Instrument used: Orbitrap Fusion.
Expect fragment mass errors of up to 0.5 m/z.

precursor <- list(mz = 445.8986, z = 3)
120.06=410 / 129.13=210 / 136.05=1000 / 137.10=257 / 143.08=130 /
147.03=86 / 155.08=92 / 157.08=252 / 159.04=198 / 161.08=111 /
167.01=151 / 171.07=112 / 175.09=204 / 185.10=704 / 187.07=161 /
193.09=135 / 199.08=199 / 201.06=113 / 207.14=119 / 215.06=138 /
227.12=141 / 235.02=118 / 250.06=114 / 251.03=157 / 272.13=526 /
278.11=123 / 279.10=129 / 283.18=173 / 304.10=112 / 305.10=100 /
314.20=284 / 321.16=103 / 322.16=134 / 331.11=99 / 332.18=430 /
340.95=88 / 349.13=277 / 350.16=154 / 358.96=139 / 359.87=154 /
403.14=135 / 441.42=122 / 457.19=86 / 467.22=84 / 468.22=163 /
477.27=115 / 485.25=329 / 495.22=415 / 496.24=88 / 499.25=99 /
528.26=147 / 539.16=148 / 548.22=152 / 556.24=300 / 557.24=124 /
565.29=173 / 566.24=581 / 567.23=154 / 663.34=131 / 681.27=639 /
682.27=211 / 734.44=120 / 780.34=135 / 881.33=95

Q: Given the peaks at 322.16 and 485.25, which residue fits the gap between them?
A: Between the peaks lies a gap of 163.09, matching tyrosine (Y), for which the residue mass is 163.06.

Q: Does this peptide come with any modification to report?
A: Yes. To report: a heavy SILAC label on K1 and a heavy SILAC label on R11.

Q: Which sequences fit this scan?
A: K[Label:13C(6)15N(2)]ANYAVDAYFR[Label:13C(6)15N(4)], 99%

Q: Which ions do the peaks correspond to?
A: 185.10 y1, 332.18 y2, 495.22 y3, 566.24 y4, 681.27 y5, 780.34 y6, 322.16 b3, 485.25 b4, 556.24 b5, 279.10 b5^2+, 314.20 y2-18, 548.22 y4-18, 304.10 b3-18, 467.22 b4-18, 468.22 b4-17, 457.19 a4, 120.06 imm(F), 136.05 imm(Y), 496.24 y3 isotope, 557.24 b5 isotope, 567.23 y4 isotope, 682.27 y5 isotope

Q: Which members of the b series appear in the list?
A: b3, b4 and b5.

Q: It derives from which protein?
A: SWI/SNF-related matrix-associated actin-dependent regulator of chromatin subfamily A member 5 (SMARCA5, O60264), residues 739 to 749 (shared; other genes: 1).

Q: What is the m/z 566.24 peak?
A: m/z 566.24 is identified as y4, representing the last 4 residues (AYFR), charge 1+.